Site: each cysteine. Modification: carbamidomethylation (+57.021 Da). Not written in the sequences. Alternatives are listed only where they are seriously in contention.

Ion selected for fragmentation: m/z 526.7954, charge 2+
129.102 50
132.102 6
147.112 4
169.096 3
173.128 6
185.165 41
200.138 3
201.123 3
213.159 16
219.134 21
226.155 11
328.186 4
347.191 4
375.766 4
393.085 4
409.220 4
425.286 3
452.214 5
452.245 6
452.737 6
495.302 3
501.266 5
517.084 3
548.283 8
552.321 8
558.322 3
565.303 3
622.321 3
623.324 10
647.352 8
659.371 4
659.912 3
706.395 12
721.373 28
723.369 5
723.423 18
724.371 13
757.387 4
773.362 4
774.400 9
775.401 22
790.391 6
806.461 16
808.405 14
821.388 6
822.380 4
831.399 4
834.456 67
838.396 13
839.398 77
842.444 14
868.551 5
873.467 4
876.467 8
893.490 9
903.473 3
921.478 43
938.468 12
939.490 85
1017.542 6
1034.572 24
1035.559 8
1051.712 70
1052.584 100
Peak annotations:
  1052.584 p+
  939.490 y9+
  834.456 b8+
  921.478 b9+
  219.134 y2+
  806.461 a8+
  842.444 y8+
  706.395 b7+
  893.490 a9+
  552.321 b5+
  452.245 b9-H2O++
  452.737 b9-NH3++
  132.102 y1+
  501.266 y5+
  409.220 b8-NH3++
  347.191 y3+
  495.302 b4+
  201.123 y2-H2O+
  903.473 b9-H2O+
Candidates: {"LPRQGPGQSL": "99%"}
Share of listed intensity explained: 42% | Backbone bonds with an ion: 7 of 9 | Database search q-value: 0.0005 | Source protein: Pleckstrin homology domain-containing family A member 7 (PLEKHA7, Q6IQ23) | Organism: Homo sapiens | Stretches of unproven order: R3-Q4, P6-G7
Probably co-isolated: IVDTGIGM[Oxidation]TK, 2+, precursor 525.78. Ions: y1+ 147.112, b2+ 213.159, b3+ 328.186, y4+ 452.214, y5+ 565.303, y6+ 622.321, y7+ 723.369, y8+ 838.396

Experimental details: organism=Homo sapiens. Measurement was carried out with no protease digestion. MS/MS acquired on Orbitrap Fusion Lumos.